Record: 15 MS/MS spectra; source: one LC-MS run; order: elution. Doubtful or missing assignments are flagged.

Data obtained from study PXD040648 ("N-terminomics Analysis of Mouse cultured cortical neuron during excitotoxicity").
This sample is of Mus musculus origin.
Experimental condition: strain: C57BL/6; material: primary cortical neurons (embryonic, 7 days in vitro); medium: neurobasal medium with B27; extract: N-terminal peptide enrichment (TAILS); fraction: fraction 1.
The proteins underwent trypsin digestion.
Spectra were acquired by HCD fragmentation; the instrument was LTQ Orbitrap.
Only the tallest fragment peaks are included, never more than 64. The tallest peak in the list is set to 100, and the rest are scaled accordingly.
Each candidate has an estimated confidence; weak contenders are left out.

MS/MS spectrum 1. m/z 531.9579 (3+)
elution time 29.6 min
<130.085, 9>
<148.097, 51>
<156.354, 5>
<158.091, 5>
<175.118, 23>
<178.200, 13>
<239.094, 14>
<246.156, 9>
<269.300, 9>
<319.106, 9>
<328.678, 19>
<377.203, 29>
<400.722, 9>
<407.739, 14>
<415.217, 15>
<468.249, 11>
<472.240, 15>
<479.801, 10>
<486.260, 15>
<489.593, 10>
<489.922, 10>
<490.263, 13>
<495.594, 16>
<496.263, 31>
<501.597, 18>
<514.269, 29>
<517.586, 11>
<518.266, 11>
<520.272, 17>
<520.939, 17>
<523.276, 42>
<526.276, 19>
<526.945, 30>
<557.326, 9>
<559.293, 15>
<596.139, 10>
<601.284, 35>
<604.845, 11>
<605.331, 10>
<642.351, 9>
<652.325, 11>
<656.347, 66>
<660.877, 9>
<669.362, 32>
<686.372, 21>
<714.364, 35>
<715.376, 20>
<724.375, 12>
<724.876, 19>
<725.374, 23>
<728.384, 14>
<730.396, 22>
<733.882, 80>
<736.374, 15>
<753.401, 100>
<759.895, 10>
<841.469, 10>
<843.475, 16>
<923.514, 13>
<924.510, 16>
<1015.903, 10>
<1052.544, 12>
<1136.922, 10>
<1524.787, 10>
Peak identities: 175.12 (y1) | 559.29 (y4) | 656.35 (y5) | 328.68 (y5²⁺) | 753.40 (y6) | 377.20 (y6²⁺) | 923.51 (y8) | 1052.54 (y9) | 604.85 (y10²⁺) | 669.36 (y11²⁺) | 733.88 (y12²⁺) | 489.59 (y12³⁺) | 728.38 (b6) | 841.47 (b7) | 158.09 (y1-NH3) | 736.37 (y6-NH3) | 518.27 (y9-NH3²⁺) | 724.88 (y12-H2O²⁺) | 725.37 (y12-NH3²⁺) | 526.28 (prec-NH3³⁺) | 415.22 (internal-EEK[Dimethyl]) | 472.24 (internal-EK[Dimethyl]EG)
Putative IDs: {"[Dimethyl]-VEEK[Dimethyl]EGIPPQQQR": "probable, 90%"}
Matched intensity: 45%

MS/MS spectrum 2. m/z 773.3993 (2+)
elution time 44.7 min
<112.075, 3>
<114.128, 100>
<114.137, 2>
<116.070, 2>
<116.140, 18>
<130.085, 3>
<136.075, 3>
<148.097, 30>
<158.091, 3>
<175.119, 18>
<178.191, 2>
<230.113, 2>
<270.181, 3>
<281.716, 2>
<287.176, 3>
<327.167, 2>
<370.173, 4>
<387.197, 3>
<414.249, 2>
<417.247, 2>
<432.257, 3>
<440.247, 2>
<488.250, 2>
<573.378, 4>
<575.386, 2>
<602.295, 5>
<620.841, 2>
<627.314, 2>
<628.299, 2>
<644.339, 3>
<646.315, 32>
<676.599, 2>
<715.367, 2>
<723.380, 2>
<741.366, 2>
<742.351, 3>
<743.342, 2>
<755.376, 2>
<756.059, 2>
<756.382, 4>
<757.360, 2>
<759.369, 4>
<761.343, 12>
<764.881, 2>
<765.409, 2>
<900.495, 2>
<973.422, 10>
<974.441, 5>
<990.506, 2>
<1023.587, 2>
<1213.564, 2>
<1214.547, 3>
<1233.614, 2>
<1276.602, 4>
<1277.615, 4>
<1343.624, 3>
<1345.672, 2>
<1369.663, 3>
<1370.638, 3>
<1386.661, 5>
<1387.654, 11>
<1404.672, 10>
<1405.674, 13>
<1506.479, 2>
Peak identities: 175.12 (y1) | 387.20 (y3) | 488.25 (y4) | 646.32 (y6) | 761.34 (y7) | 973.42 (y9) | 1276.60 (y11) | 1404.67 (y12) | 270.18 (b2) | 417.25 (b3) | 573.38 (b4) | 900.50 (b7) | 158.09 (y1-NH3) | 370.17 (y3-NH3) | 628.30 (y6-H2O) | 743.34 (y7-H2O) | 1386.66 (y12-H2O) | 1387.65 (y12-NH3) | 114.13 (a1) | 764.88 (prec-NH3²⁺) | 432.26 (internal-QFK[Dimethyl]) | 1277.62 (y11+i) | 1405.67 (y12+i)
Putative IDs: {"[Dimethyl]-IQFK[Dimethyl]PDDGTTPDR": "probable, 90%"}
Matched intensity: 64%

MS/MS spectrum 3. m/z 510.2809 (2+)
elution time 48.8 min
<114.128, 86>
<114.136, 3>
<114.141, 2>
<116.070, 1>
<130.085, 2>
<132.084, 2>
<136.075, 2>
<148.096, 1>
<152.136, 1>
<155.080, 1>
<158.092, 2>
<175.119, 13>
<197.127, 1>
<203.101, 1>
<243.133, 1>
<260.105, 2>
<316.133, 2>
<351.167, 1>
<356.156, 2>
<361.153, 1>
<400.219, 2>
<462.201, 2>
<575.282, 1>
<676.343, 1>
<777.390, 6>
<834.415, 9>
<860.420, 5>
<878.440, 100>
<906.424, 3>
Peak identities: 175.12 (y1) | 676.34 (y5) | 777.39 (y6) | 878.44 (y7) | 158.09 (y1-NH3) | 400.22 (y3-NH3) | 860.42 (y7-H2O) | 114.13 (a1) | 203.10 (internal-TT) | 243.13 (internal-LE) | 260.11 (internal-MQ) | 361.15 (internal-TMQ) | 462.20 (internal-TTMQ)
Putative IDs: {"[Dimethyl]-ITTMQLER": "probable, 90%"}
Matched intensity: 86%

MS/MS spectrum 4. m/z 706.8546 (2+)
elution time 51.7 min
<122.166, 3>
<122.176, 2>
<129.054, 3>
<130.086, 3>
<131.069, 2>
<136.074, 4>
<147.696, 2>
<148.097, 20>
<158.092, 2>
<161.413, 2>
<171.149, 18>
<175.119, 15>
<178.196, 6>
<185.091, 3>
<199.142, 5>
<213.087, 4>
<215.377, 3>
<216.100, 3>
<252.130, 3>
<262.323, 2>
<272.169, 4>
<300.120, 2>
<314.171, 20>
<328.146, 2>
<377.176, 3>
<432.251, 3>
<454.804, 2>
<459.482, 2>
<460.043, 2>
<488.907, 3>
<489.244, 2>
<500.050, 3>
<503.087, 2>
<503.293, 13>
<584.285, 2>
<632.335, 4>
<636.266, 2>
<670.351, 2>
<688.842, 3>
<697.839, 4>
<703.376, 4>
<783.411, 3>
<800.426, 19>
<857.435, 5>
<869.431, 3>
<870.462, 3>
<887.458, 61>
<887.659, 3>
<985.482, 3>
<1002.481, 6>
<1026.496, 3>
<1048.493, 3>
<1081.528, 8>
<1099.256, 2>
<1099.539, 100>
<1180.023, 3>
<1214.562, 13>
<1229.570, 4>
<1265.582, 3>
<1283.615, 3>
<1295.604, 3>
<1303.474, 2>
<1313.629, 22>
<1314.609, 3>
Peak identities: 175.12 (y1) | 503.29 (y5) | 632.34 (y6) | 703.38 (y7) | 800.43 (y8) | 887.46 (y9) | 1002.48 (y10) | 1099.54 (y11) | 1214.56 (y12) | 1313.63 (y13) | 199.14 (b2) | 314.17 (b3) | 158.09 (y1-NH3) | 1081.53 (y11-H2O) | 171.15 (a2) | 185.09 (internal-SP) | 213.09 (internal-DP) | 216.10 (internal-ASG) | 300.12 (internal-PDS)
Putative IDs: {"[Dimethyl]-AVDPDSPAEASGLR": "probable, 90%"}
Matched intensity: 69%

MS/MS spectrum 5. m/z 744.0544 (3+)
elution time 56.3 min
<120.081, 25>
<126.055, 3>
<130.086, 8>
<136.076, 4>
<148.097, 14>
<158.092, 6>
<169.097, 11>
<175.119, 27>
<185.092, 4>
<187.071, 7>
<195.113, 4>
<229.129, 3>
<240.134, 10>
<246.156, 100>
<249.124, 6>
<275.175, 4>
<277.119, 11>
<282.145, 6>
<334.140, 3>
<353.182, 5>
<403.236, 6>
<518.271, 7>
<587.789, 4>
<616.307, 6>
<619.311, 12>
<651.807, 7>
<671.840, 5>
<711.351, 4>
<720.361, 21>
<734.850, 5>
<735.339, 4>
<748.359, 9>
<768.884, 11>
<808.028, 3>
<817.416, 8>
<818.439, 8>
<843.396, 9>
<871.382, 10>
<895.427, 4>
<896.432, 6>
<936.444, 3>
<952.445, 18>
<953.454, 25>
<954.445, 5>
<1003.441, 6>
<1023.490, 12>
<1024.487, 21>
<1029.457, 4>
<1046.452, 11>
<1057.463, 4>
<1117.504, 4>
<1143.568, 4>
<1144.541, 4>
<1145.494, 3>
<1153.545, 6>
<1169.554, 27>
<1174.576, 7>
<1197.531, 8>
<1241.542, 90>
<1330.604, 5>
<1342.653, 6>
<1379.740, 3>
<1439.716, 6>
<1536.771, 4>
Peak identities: 175.12 (y1) | 818.44 (y7) | 1174.58 (y11) | 587.79 (y11²⁺) | 1342.65 (y13) | 671.84 (y13²⁺) | 1439.72 (y14) | 720.36 (y14²⁺) | 1536.77 (y15) | 768.88 (y15²⁺) | 817.42 (y16²⁺) | 275.18 (b2) | 403.24 (b3) | 158.09 (y1-NH3) | 711.35 (y14-H2O²⁺) | 353.18 (internal-PAPS) | 120.08 (imm(F))
Putative IDs: {"[Dimethyl]-VFQPPPPPPAPSGDGATEK[Dimethyl]ER": "possible, 40%"}

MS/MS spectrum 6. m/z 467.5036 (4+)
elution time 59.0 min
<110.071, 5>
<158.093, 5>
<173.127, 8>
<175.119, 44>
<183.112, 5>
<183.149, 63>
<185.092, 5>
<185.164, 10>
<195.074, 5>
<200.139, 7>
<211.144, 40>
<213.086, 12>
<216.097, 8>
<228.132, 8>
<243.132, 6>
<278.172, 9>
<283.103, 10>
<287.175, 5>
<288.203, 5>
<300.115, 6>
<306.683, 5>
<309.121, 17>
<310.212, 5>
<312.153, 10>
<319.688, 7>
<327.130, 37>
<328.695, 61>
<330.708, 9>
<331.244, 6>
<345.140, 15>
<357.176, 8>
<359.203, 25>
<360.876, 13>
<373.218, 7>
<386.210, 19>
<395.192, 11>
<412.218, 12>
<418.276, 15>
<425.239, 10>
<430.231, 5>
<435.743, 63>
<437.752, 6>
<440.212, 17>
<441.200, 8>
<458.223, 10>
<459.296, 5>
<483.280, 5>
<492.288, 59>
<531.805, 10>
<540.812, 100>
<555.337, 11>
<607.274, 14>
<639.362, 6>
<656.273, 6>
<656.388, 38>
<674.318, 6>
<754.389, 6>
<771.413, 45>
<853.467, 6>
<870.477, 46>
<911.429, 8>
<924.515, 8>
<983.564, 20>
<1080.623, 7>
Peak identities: 175.12 (y1) | 331.24 (y2) | 418.28 (y3) | 555.34 (y4) | 278.17 (y4²⁺) | 656.39 (y5) | 328.70 (y5²⁺) | 771.41 (y6) | 386.21 (y6²⁺) | 870.48 (y7) | 435.74 (y7²⁺) | 983.56 (y8) | 492.29 (y8²⁺) | 1080.62 (y9) | 540.81 (y9²⁺) | 360.88 (y9³⁺) | 345.14 (b3) | 458.22 (b4) | 158.09 (y1-NH3) | 639.36 (y5-NH3) | 319.69 (y5-H2O²⁺) | 754.39 (y6-NH3) | 483.28 (y8-H2O²⁺) | 531.81 (y9-H2O²⁺) | 213.09 (b2-H2O) | 327.13 (b3-H2O) | 440.21 (b4-H2O) | 441.20 (b4-NH3) | 430.23 (a4) | 183.15 (internal-LP-CO) | 200.14 (internal-NL-CO) | 211.14 (internal-LP) | 216.10 (internal-TN) | 228.13 (internal-NL) | 243.13 (internal-LE) | 310.21 (internal-PLV) | 357.18 (internal-NLE) | 425.24 (internal-PLVD) | 110.07 (imm(H))
Putative IDs: {"ETNLESLPLVDTHSK[Dimethyl]R": "probable, 90%"}
Matched intensity: 80%

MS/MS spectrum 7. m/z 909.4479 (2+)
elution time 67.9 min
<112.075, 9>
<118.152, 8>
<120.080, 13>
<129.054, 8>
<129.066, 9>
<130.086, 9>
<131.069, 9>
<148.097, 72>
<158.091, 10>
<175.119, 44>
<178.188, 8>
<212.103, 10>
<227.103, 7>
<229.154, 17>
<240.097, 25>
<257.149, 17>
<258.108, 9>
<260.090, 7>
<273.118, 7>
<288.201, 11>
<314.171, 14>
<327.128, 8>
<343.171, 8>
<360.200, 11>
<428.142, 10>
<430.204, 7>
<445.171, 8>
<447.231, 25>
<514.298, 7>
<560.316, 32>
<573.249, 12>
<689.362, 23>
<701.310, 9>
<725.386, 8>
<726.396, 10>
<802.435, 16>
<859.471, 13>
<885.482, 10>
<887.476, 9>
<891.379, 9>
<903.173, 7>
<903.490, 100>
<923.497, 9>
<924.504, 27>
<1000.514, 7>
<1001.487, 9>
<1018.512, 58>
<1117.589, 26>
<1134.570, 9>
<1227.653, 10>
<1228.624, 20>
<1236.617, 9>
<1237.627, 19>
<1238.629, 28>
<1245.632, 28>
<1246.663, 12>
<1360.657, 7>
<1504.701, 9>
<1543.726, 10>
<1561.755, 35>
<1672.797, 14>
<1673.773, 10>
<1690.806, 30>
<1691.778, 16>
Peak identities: 175.12 (y1) | 360.20 (y4) | 447.23 (y5) | 560.32 (y6) | 689.36 (y7) | 802.44 (y8) | 903.49 (y9) | 1018.51 (y10) | 1117.59 (y11) | 1245.63 (y12) | 1360.66 (y13) | 1504.70 (y15) | 1561.76 (y16) | 257.15 (b2) | 314.17 (b3) | 573.25 (b6) | 701.31 (b7) | 158.09 (y1-NH3) | 343.17 (y4-NH3) | 430.20 (y5-NH3) | 885.48 (y9-H2O) | 1000.51 (y10-H2O) | 1001.49 (y10-NH3) | 1227.65 (y12-H2O) | 1228.62 (y12-NH3) | 1543.73 (y16-H2O) | 229.15 (a2) | 129.07 (internal-GA) | 260.09 (internal-SGD) | 273.12 (internal-SGGA)
Putative IDs: {"IE[Methyl]GSGDQVDTLELSGGAR": "probable, 85%"}
Matched intensity: 56%

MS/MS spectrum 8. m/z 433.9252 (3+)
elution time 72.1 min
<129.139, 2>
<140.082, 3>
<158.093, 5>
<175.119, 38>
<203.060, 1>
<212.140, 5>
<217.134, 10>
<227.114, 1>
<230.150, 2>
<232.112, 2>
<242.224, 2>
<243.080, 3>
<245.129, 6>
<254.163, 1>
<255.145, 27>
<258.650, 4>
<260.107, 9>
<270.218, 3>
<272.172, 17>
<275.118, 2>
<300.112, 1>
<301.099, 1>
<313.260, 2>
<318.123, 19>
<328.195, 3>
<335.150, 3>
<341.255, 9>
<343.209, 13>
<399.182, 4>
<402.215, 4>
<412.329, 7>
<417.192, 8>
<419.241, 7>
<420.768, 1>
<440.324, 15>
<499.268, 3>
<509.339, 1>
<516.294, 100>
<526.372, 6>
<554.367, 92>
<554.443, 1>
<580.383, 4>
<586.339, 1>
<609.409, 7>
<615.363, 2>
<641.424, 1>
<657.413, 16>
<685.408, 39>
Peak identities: 175.12 (y1) | 272.17 (y2) | 419.24 (y3) | 516.29 (y4) | 258.65 (y4²⁺) | 615.36 (y5) | 270.22 (b2) | 341.26 (b3) | 440.32 (b4) | 554.37 (b5) | 685.41 (b6) | 343.21 (b6²⁺) | 158.09 (y1-NH3) | 254.16 (y2-H2O) | 255.15 (y2-NH3) | 402.22 (y3-NH3) | 499.27 (y4-NH3) | 129.14 (a1) | 242.22 (a2) | 313.26 (a3) | 412.33 (a4) | 526.37 (a5) | 657.41 (a6) | 217.13 (internal-PF-CO) | 245.13 (internal-PF)
Putative IDs: {"K[Dimethyl]LAVNMVPFPR": "likely, 80%"}

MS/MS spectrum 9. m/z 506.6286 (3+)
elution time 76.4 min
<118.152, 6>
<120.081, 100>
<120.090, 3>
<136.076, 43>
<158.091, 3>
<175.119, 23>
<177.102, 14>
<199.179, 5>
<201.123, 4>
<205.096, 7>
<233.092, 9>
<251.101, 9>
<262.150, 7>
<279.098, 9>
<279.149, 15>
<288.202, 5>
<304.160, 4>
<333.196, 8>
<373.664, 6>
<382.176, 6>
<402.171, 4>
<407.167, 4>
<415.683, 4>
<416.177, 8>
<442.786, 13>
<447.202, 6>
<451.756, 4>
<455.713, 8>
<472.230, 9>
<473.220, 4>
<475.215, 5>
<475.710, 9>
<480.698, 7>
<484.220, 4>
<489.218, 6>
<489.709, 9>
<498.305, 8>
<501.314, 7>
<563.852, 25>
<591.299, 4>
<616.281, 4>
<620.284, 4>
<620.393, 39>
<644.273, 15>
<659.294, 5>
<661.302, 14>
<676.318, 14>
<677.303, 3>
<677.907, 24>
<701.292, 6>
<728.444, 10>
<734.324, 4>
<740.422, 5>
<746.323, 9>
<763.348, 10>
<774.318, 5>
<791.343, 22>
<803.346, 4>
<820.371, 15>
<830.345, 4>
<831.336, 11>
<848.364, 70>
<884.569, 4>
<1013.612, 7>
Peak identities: 175.12 (y1) | 501.31 (y4) | 728.44 (y6) | 884.57 (y7) | 442.79 (y7²⁺) | 1013.61 (y8) | 563.85 (y9²⁺) | 620.39 (y10²⁺) | 677.91 (y11²⁺) | 279.10 (b2) | 158.09 (y1-NH3) | 498.31 (y8-H2O²⁺) | 251.10 (a2) | 136.08 (imm(Y))
Putative IDs: {"YDLLEK[Dimethyl]NINIVR": "probable, 90%"}
Matched intensity: 30%

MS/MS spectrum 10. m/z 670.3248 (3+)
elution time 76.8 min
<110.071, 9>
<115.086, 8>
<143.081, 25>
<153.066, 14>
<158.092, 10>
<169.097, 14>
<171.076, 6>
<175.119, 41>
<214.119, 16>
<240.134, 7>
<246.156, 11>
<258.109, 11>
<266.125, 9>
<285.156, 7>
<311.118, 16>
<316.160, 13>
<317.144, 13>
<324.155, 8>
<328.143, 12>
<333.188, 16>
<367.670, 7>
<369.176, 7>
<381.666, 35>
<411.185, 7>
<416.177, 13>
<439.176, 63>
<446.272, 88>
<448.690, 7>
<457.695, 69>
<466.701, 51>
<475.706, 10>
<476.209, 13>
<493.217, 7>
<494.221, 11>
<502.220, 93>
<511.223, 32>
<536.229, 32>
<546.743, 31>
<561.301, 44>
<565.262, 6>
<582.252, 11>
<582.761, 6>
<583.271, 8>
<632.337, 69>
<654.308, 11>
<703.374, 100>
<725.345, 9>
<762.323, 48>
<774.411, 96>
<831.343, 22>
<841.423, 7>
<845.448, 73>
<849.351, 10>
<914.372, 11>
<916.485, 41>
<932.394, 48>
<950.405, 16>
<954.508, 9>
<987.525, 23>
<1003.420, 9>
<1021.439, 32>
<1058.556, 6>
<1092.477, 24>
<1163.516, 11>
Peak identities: 175.12 (y1) | 246.16 (y2) | 333.19 (y3) | 446.27 (y4) | 561.30 (y5) | 632.34 (y6) | 703.37 (y7) | 774.41 (y8) | 845.45 (y9) | 916.49 (y10) | 987.53 (y11) | 1058.56 (y12) | 582.76 (b11²⁺) | 158.09 (y1-NH3) | 316.16 (y3-NH3) | 115.09 (internal-AA-CO) | 143.08 (internal-AA) | 214.12 (internal-AAA) | 258.11 (internal-AAD) | 266.13 (internal-HQ) | 285.16 (internal-AAAA) | 324.16 (internal-PPE) | 411.19 (internal-PPES) | 583.27 (internal-PPESTA) | 110.07 (imm(H))
Putative IDs: {"[Carbamyl]-MHQPPESTAAAAAAADISAR": "likely, 70%"}

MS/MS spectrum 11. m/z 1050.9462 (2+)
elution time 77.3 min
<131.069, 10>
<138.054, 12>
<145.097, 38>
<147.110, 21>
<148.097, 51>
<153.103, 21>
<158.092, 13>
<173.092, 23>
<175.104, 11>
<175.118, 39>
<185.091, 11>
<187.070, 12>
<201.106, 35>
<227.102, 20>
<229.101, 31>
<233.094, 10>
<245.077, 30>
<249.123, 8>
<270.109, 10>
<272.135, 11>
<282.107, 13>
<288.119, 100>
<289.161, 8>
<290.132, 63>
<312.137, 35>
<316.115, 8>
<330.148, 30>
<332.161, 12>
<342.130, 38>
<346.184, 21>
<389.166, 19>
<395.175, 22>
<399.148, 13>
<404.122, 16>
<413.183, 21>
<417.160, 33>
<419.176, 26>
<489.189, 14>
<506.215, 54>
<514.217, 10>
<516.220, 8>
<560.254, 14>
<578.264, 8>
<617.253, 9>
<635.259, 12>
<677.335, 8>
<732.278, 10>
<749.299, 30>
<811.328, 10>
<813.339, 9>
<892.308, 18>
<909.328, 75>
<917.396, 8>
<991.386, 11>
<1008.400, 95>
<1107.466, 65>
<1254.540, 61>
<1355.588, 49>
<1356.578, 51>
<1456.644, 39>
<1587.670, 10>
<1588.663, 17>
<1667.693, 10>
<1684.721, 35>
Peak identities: no assignments
Putative IDs: no peptide assigned

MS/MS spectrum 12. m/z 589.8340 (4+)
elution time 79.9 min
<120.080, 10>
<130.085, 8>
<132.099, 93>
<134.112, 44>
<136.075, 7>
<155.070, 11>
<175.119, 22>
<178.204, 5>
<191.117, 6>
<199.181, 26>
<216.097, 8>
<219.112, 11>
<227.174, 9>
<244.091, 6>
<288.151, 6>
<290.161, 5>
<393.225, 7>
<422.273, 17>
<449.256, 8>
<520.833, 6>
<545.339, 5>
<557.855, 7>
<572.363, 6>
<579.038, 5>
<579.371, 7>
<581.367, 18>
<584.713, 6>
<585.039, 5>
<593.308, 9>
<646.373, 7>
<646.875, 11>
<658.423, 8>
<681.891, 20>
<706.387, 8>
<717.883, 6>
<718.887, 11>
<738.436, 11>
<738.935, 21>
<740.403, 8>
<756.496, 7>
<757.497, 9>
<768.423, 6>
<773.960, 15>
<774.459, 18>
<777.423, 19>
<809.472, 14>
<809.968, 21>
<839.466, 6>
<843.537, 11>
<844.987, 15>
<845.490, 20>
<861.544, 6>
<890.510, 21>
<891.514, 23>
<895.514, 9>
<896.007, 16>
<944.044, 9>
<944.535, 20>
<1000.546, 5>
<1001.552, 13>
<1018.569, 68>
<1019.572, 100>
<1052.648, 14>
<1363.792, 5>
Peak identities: 175.12 (y1) | 843.54 (y7) | 422.27 (y7²⁺) | 646.37 (y11²⁺) | 681.89 (y12²⁺) | 738.44 (y13²⁺) | 773.96 (y14²⁺) | 809.47 (y15²⁺) | 844.99 (y16²⁺) | 895.51 (y17²⁺) | 944.04 (y18²⁺) | 227.17 (b2) | 1018.57 (b20-NH3²⁺) | 199.18 (a2) | 136.08 (imm(Y)) | 646.88 (y11²⁺+i) | 774.46 (y14²⁺+i) | 809.97 (y15²⁺+i) | 845.49 (y16²⁺+i)
Putative IDs: {"IINEPTAAAIAYGLDK[Dimethyl]K[Dimethyl]VGAER": "likely, 80%"}

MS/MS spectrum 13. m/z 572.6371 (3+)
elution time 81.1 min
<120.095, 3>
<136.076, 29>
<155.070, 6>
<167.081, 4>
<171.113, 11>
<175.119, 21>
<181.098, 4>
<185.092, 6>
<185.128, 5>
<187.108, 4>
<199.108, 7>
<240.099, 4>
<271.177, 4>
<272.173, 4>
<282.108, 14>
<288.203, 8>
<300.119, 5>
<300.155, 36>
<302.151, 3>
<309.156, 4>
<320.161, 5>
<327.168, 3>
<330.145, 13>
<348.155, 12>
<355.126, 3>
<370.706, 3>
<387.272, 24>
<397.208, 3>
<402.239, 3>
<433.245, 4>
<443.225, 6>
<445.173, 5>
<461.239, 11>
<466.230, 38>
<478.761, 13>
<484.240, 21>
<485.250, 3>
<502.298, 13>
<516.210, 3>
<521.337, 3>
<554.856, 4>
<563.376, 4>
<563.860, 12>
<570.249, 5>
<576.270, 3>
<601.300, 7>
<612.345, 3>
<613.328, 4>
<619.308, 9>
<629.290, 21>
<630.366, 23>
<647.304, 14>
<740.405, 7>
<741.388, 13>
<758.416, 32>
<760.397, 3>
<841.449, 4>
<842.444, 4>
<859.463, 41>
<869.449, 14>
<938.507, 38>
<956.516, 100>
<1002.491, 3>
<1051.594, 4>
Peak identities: no assignments
Putative IDs: unassigned

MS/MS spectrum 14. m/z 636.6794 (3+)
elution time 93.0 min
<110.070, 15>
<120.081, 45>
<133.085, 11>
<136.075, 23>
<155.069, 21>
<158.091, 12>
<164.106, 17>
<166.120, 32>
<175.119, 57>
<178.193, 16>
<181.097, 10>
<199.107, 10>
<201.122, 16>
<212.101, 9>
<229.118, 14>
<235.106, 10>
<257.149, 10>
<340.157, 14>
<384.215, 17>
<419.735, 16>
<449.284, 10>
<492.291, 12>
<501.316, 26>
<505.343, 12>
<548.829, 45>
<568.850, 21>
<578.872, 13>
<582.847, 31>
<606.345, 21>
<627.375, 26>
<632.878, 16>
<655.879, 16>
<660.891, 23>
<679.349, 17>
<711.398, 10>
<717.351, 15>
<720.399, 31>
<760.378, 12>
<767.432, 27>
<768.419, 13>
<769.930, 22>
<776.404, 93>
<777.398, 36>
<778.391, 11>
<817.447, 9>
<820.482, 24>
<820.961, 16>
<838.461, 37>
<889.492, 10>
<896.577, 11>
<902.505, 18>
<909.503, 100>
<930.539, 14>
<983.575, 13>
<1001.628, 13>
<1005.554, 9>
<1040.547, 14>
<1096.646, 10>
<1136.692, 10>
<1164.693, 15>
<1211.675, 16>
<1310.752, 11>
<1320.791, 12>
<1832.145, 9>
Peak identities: 175.12 (y1) | 492.29 (y4) | 983.58 (y8) | 1096.65 (y9) | 548.83 (y9²⁺) | 1211.68 (y10) | 606.35 (y10²⁺) | 1310.75 (y11) | 655.88 (y11²⁺) | 720.40 (y12²⁺) | 769.93 (y13²⁺) | 158.09 (y1-NH3) | 711.40 (y12-H2O²⁺) | 679.35 (b7-H2O) | 120.08 (imm(F)) | 136.08 (imm(Y))
Putative IDs: {"GNPTVEVDLYTAK[Dimethyl]GLFR": "probable, 85%"}
Matched intensity: 28%

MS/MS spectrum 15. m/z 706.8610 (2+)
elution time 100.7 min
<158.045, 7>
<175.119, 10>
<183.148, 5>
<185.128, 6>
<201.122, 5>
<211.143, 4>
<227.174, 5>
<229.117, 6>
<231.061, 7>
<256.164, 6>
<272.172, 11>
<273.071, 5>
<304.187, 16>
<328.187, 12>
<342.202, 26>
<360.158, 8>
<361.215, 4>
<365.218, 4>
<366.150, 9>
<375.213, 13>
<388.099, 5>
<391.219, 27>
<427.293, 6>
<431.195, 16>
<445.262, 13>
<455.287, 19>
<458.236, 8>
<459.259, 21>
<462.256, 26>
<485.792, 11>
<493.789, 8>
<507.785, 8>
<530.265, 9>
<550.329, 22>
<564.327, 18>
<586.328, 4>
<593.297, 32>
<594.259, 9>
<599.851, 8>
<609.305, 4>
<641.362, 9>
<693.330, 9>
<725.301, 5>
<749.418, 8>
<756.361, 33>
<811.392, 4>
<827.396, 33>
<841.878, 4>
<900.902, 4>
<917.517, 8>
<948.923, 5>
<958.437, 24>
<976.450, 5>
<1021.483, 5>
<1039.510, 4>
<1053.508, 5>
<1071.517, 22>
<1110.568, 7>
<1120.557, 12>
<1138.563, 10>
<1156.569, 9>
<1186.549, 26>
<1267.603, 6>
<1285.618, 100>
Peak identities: 304.19 (y2) | 391.22 (y3) | 462.26 (y4) | 593.30 (y5) | 756.36 (y6) | 827.40 (y7) | 958.44 (y8) | 1071.52 (y9) | 1186.55 (y10) | 1285.62 (y11) | 227.17 (b2) | 342.20 (b3) | 455.29 (b4) | 586.33 (b5) | 1053.51 (y9-H2O) | 1267.60 (y11-H2O) | 427.29 (a4) | 201.12 (internal-DL-CO) | 229.12 (internal-DL) | 328.19 (internal-VDL) | 360.16 (internal-DLM) | 366.15 (internal-MAY) | 431.20 (internal-DLMA)
Putative IDs: {"[Dimethyl]-VVDLMAYMASK[Dimethyl]E": "probable, 90%"}
Matched intensity: 58%